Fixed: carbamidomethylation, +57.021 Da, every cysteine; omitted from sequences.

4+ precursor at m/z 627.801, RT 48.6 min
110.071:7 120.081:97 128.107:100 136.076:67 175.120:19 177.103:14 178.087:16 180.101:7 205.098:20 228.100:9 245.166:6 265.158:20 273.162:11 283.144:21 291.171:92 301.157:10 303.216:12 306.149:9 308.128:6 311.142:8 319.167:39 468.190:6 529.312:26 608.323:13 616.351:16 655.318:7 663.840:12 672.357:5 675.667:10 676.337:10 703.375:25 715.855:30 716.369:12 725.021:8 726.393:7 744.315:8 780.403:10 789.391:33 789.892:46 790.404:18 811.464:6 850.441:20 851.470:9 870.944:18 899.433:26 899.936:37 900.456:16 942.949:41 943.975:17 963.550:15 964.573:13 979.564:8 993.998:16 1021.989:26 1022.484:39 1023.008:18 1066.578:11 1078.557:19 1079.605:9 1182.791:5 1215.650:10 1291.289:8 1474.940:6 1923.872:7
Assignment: [Acetyl]-LYFGTSGYFSQHDLFSSPEKR - high, 99%
Theoretical neutral mass: 2507.1757 Da
Explained intensity: 72%
Species: Homo sapiens
Neutral mass: 2507.175 Da
Peak annotations:
110.071 7 immonium H
120.081 97 immonium F
128.107 100 a1
136.076 67 immonium Y
175.120 19 y1
177.103 14 internal FG-CO
178.087 16 unknown
180.101 7 unknown
205.098 20 internal FG
228.100 9 unknown
245.166 6 unknown
265.158 20 y4(2+)
273.162 11 unknown
283.144 21 internal YF-CO
291.171 92 a2
301.157 10 b2-H2O
303.216 12 y2
306.149 9 internal FGT
308.128 6 internal SGY
311.142 8 internal YF
319.167 39 b2
468.190 6 unknown
529.312 26 y4
608.323 13 unknown
616.351 16 y5
655.318 7 unknown
663.840 12 unknown
672.357 5 unknown
675.667 10 unknown
676.337 10 unknown
703.375 25 y6
715.855 30 y12(2+)
716.369 12 unknown
725.021 8 unknown
726.393 7 unknown
744.315 8 unknown
780.403 10 unknown
789.391 33 y13(2+)
789.892 46 y13(2+) M+1
790.404 18 unknown
811.464 6 unknown
850.441 20 y7
851.470 9 unknown
870.944 18 unknown
899.433 26 y15(2+)
899.936 37 y15(2+) M+1
900.456 16 unknown
942.949 41 y16(2+)
943.975 17 unknown
963.550 15 unknown
964.573 13 unknown
979.564 8 unknown
993.998 16 unknown
1021.989 26 y18(2+)
1022.484 39 y18(2+) M+1
1023.008 18 unknown
1066.578 11 unknown
1078.557 19 y9
1079.605 9 unknown
1182.791 5 unknown
1215.650 10 unknown
1291.289 8 unknown
1474.940 6 unknown
1923.872 7 unknown

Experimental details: The sample comes from Homo sapiens. The enzyme used for digestion was trypsin. Fragmentation was carried out by HCD.